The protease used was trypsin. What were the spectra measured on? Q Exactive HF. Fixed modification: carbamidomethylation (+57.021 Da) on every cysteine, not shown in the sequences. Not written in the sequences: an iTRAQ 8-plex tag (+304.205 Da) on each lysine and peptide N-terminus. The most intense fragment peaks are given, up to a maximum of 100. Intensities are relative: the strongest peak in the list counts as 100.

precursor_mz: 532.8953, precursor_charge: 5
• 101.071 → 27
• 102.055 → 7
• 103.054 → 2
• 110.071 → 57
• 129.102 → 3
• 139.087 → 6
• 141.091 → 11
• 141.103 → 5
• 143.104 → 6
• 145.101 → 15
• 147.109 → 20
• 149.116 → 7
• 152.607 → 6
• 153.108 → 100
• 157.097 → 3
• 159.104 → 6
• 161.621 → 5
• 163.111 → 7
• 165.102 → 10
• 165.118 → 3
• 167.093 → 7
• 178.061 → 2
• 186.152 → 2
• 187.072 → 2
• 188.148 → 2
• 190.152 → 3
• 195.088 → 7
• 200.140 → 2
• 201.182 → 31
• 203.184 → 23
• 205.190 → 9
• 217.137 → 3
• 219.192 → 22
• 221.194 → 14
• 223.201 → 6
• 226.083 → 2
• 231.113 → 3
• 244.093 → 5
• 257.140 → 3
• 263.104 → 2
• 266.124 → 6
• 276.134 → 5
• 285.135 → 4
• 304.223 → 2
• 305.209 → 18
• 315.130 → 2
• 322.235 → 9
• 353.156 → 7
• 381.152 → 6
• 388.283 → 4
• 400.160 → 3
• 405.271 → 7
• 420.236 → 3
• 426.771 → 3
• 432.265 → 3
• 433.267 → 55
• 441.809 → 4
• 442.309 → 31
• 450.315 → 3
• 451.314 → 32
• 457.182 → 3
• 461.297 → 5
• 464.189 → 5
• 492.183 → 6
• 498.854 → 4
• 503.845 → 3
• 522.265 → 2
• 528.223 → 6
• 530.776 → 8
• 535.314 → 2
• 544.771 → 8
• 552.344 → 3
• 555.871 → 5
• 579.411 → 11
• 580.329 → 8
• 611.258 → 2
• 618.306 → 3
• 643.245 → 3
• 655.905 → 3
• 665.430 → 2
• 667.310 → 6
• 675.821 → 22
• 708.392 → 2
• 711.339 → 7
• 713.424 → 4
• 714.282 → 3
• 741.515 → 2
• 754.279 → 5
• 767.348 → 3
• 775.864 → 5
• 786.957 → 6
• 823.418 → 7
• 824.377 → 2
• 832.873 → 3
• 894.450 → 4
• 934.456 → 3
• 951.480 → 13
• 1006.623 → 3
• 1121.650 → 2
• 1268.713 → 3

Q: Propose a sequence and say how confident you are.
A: QFQDAGHFDAENIKK - very strong

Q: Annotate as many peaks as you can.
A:
m/z 101.071: imm Q
m/z 102.055: imm E
m/z 110.071: imm H
m/z 244.093: int(DAG)
m/z 266.124: int(AGH)
m/z 305.209: cleaved tag
m/z 381.152: int(DAGH)
m/z 400.160: int(HFD)
m/z 405.271: a1
m/z 433.267: b1
m/z 442.309: y2²⁺
m/z 451.314: y1
m/z 457.182: int(GHFD)
m/z 498.854: y3²⁺
m/z 544.771: b7²⁺
m/z 552.344: a2
m/z 555.871: y4²⁺
m/z 580.329: b2
m/z 618.306: b8²⁺
m/z 655.905: y6²⁺
m/z 667.310: b9-NH3²⁺
m/z 675.821: b9²⁺
m/z 708.392: b3
m/z 711.339: b10²⁺
m/z 713.424: y7²⁺
m/z 767.348: b11-NH3²⁺
m/z 775.864: b11²⁺
m/z 786.957: y8²⁺
m/z 823.418: b4
m/z 824.377: b12-NH3²⁺
m/z 832.873: b12²⁺
m/z 894.450: b5
m/z 934.456: b6-NH3
m/z 951.480: b6

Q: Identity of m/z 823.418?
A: The peak at m/z 823.418 is the ion b4, which here means the first 4 residues (QFQD), charge 1+.

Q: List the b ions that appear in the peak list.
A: b1, b2, b3, b4, b5, b6, b7, b8, b9, b10, b11 and b12.

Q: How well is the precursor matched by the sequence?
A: With a calculated m/z of 532.8970, the error comes to -3.2 ppm.

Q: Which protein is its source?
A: Spectrin alpha chain, non-erythrocytic 1 (A0A8C2SGB4), residues 743 to 757; the same sequence is also encoded elsewhere (other genes: 4).